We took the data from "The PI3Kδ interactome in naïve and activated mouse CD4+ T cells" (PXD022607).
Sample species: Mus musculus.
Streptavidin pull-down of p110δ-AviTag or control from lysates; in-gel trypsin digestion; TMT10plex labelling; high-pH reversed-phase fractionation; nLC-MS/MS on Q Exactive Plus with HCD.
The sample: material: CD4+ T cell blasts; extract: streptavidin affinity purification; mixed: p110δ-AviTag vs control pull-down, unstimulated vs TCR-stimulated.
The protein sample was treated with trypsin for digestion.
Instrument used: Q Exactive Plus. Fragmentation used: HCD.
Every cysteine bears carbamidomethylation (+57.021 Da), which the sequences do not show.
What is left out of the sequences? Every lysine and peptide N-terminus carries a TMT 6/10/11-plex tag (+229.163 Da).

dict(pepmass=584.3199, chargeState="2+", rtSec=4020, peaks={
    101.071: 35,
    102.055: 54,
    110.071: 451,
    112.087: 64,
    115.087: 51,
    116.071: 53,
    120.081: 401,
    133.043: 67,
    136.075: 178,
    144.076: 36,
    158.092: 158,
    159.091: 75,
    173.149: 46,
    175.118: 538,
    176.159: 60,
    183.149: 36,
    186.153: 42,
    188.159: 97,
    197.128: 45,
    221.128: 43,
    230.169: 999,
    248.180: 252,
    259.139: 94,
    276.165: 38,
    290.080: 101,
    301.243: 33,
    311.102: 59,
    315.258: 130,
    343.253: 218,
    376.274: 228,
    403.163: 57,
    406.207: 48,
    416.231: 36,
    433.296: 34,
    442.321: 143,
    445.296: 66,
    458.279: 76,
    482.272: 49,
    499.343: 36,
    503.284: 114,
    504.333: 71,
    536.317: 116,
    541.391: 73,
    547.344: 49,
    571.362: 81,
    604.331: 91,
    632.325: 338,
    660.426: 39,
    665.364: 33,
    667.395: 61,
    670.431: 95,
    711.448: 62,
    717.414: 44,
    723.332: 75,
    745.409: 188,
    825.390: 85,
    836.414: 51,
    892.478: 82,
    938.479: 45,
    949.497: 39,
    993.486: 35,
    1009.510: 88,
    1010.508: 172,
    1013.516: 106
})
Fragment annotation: {"y1": 175.12, "y2": 276.17, "y4": 536.32, "y5": 665.36, "y6": 825.39, "b1": 343.25, "b2": 503.28, "b3": 632.33, "b4": 745.41, "b5": 892.48, "y1-NH3": 158.09, "y2-NH3": 259.14, "y3-NH3": 406.21, "a1": 315.26, "a3": 604.33, "a4": 717.41, "int(CEI)": 403.16, "E immonium": 102.06, "R-NH3 immonium": 112.09, "F immonium": 120.08, "C(cam) immonium": 133.04, "whole tag": 230.17}
Best match: LCEIFTR [0.99]
PTMs: only the fixed ones | Monoisotopic mass: 1166.6321 Da | Observed mass: 1166.625 Da | Residues the ladder does not order: none